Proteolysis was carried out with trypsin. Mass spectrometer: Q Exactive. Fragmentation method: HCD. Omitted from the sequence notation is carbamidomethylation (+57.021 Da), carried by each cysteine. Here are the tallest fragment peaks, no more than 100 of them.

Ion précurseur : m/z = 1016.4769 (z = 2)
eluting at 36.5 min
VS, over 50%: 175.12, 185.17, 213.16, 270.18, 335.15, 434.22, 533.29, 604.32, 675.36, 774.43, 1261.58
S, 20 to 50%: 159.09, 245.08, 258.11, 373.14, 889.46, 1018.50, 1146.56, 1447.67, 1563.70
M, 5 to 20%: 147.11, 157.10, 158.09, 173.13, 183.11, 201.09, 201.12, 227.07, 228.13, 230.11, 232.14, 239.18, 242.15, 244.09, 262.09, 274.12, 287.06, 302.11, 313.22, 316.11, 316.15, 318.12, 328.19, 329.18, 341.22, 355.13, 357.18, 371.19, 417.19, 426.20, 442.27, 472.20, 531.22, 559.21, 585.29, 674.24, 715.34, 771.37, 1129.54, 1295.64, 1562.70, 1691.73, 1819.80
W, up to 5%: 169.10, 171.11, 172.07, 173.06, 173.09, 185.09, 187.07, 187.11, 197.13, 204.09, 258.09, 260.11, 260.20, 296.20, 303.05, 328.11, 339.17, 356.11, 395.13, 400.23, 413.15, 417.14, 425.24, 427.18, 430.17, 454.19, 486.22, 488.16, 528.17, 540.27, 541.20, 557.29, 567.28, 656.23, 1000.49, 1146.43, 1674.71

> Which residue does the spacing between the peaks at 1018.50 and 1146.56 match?
Gap of 128.06 observed, consistent with residue mass 128.06 for glutamine (Q).

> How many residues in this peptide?
The peptide is 18 residues long.

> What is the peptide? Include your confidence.
IVGAEDWDQEDVAAVVCR
Assignment confidence: near certain

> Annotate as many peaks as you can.
175.12 → y(1)
335.15 → y(2)
434.22 → y(3)
533.29 → y(4)
604.32 → y(5)
675.36 → y(6)
774.43 → y(7)
889.46 → y(8)
1018.50 → y(9)
1146.56 → y(10)
1261.58 → y(11)
1447.67 → y(12)
1562.70 → y(13)
1691.73 → y(14)
1819.80 → y(16)
213.16 → b(2)
270.18 → b(3)
341.22 → b(4)
585.29 → b(6)
771.37 → b(7)
158.09 → y(1)-NH3
318.12 → y(2)-NH3
417.19 → y(3)-NH3
1000.49 → y(9)-H2O
1129.54 → y(10)-NH3
715.34 → y(12)-H2O++
1674.71 → y(14)-NH3
567.28 → b(6)-H2O
185.17 → a(2)
313.22 → a(4)
557.29 → a(6)
157.10 → VG internal
171.11 → VA internal
173.09 → AE-CO internal
201.09 → AE internal
227.07 → ED-H2O internal
228.13 → VGA internal
230.11 → QE-CO internal
242.15 → VAA internal
244.09 → DQ internal
245.08 → ED internal
258.11 → QE internal
260.11 → VC internal
274.12 → DW-CO internal
302.11 → DW internal
316.11 → AED internal
355.13 → DQE-H2O internal
357.18 → VGAE internal
373.14 → DQE internal
417.14 → DWD internal
430.17 → WDQ internal
472.20 → QEDV internal
488.16 → DQED internal
559.21 → WDQE internal
159.09 → Imm-W
1563.70 → y(13) 13C

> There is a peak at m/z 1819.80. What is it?
The signal at m/z 1819.80 is annotated y(16): the last 16 residues (GAEDWDQEDVAAVVCR), charge 1+.

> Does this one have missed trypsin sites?
The peptide contains none.

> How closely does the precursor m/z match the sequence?
The theoretical m/z is 1016.4757, which gives an error of +1.2 ppm.

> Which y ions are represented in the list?
y1, y2, y3, y4, y5, y6, y7, y8, y9, y10, y11, y12, y13, y14 and y16.